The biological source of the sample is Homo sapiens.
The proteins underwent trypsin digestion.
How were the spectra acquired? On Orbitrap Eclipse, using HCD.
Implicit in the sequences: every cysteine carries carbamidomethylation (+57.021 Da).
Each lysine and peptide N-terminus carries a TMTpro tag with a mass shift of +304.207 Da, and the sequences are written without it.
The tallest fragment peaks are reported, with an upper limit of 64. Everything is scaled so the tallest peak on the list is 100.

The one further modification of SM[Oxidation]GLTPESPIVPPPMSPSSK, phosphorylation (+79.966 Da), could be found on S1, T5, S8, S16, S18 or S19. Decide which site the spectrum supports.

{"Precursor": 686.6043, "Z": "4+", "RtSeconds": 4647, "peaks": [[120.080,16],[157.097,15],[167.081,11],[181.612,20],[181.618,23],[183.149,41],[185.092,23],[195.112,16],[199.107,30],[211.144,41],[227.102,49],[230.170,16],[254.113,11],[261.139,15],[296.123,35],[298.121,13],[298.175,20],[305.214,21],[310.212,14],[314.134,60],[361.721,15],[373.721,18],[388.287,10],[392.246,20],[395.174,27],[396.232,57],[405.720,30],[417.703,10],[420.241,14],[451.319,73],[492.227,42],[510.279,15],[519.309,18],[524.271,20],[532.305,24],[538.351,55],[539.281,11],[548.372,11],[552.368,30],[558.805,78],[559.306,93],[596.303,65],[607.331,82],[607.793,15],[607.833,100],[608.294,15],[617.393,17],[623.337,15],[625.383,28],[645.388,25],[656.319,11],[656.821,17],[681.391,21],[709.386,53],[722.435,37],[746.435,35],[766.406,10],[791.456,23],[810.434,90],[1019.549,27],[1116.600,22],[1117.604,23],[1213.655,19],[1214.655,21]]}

Localization to S16 is in line with y4++ at 361.721, y3 at 625.383 and y4 at 722.435; localization to S18 is not. Ion(s) y2 at 538.351, y3 at 625.383 and y4 at 722.435: match for S16, no match for S19. S16, not S8, is consistent with y8++ at 607.793 and y9++ at 656.319. The modification is placed on S16, which gives SM[Oxidation]GLTPESPIVPPPMS[Phospho]PSSK.

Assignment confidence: 99%
Fragment assignments:
451.32 y1
538.35 y2
625.38 y3
722.44 y4
361.72 y4++
607.79 y8++
656.32 y9++
392.25 b1
539.28 b2
596.30 b3
709.39 b4
810.43 b5
791.46 y5-H3PO4
396.23 y5-H3PO4++
1019.55 y7-H3PO4
510.28 y7-H3PO4++
1116.60 y8-H3PO4
558.81 y8-H3PO4++
1213.66 y9-H3PO4
607.33 y9-H3PO4++
532.31 b3-CH4SO
645.39 b4-CH4SO
746.44 b5-CH4SO
681.39 a4
157.10 internal SP-CO
167.08 internal SP-H2O
183.15 internal PI-CO
185.09 internal SP
195.11 internal PP
199.11 internal TP
211.14 internal PI
227.10 internal PE
296.12 internal PES-H2O
298.18 internal SPI
310.21 internal PIV
314.13 internal PES
524.27 internal PESPI
623.34 internal PESPIV
305.21 intact tag
559.31 y8-H3PO4++ 13C
607.83 y9-H3PO4++ 13C
608.29 y8++ 13C
656.82 y9++ 13C
1117.60 y8-H3PO4 13C
1214.66 y9-H3PO4 13C